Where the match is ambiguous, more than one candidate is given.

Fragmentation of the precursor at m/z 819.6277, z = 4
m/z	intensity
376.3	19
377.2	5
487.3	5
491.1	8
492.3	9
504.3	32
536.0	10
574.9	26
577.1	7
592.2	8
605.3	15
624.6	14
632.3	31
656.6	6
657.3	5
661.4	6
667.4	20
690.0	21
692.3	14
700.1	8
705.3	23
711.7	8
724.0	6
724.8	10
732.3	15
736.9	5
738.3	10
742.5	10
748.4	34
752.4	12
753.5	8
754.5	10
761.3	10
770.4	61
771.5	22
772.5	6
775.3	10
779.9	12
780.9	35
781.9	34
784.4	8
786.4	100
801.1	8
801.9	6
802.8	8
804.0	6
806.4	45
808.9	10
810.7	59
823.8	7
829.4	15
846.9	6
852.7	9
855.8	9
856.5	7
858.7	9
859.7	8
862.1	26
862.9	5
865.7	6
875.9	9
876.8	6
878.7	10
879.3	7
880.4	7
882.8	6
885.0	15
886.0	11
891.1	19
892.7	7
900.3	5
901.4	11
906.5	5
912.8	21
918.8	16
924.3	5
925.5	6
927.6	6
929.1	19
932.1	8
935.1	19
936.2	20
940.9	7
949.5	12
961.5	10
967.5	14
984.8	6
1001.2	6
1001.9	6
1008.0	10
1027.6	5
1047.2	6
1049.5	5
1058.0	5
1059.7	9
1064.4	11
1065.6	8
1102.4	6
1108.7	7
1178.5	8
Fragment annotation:
y1 +K[+229.1629]: 376.3
y2 +Q: 504.3
y3 +T: 605.3
y4 +S: 692.3
y5 +N: 806.4
y7 +EE: 1064.4
y8 +N: 1178.5
y11++ +HDQ: 779.9
y14++ +S[+79.9663]GD: 949.5
b2 +[+229.1629]-FD: 492.3
b6++: 574.9
b7++ +D: 632.3
b8++ +D: 690.0
b14++: 1049.5
b16+++ +NE: 780.9
y2-NH3: 487.3
y14-H3PO4++: 900.3
b11-H3PO4++: 810.7
y17+++ or b16-H3PO4+++: 748.4
y7 isotope: 1065.6
Assignment: [+229.1629]-FDALK[+229.1629]DDDS[+79.9663]GDHDQNEENSTQK[+229.1629]
Match probability: 0.99
PTMs: a TMT 6/10/11-plex tag on the N-terminus, a TMT 6/10/11-plex tag on K5, phosphorylation on S9 and a TMT 6/10/11-plex tag on K22
Formula: C124[13C]12H211N33[15N]3O55P
Bonds covered: 13 of 21
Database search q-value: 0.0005
Precursor neutral mass: 3274.482 Da

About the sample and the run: The sample material stems from Homo sapiens. Experimental condition: strain: HEK293T; material: cells; extract: phosphopeptide enrichment (Fe-NTA); fraction: 5. Protein cleavage by trypsin. Peptides were fragmented with CID and the spectra were recorded on Orbitrap Fusion Lumos. Fragments were measured at unit resolution, so match them within 0.5 m/z.